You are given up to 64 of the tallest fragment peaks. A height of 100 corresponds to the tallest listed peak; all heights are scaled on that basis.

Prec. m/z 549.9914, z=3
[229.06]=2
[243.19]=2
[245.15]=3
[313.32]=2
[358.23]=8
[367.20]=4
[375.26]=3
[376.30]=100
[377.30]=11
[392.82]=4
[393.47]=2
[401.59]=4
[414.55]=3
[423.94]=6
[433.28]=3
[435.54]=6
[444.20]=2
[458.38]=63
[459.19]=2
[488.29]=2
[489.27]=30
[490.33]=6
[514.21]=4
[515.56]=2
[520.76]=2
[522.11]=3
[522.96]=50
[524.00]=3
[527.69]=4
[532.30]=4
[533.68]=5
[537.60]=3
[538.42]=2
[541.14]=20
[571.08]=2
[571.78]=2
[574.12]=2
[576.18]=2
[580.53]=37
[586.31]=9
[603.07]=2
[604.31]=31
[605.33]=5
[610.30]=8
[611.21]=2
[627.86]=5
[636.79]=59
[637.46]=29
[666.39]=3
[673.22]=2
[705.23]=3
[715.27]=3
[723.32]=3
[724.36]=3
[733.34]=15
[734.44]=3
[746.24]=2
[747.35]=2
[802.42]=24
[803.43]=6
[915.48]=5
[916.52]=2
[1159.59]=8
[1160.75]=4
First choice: (+229.16)-ALTASEIEDLK(+229.16) (confidence 99%)
Elemental formula: C67[13C]8H128N14[15N]2O24 | Theoretical neutral mass: 1646.9496 Da | Matched intensity: 76% | Cleavages seen: 6 of 10 | From protein: Hyaluronan mediated motility receptor (HMMR, O75330) | Protein positions: 464-474 | Species: Homo sapiens | Observed mass: 1646.952 Da
Fragment ions:
ion	m/z
y(2)++	245.15
y(1)-H2O	358.23
y(4)++	367.20
y(1)	376.30
y(1) isotope	377.30
y(5)++	423.94
b(7)++	458.38
y(2)	489.27
y(2) isotope	490.33
b(8)++	522.96
b(9)++	580.53
b(4)	586.31
y(3)	604.31
y(3) isotope	605.33
b(10)-H2O++	627.86
b(10)++	636.79
y(4)-H2O	715.27
y(4)	733.34
y(4) isotope	734.44
b(6)	802.42
b(6) isotope	803.43
b(7)	915.48
b(7) isotope	916.52
b(9)	1159.59
b(9) isotope	1160.75

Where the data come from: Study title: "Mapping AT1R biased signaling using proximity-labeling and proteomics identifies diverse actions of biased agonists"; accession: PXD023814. The sample originates from Homo sapiens. Recorded for this sample: material: cells (streptavidin-enriched proximity-labeled proteins); genotype: doxycycline-inducible AT1R-APEX overexpression; extract: biotin-streptavidin enrichment; method: TMT multiplexed labeling, Orbitrap. Protease: trypsin. Fragmentation = CID. Fragment masses are of low resolution, good to about 0.5 m/z.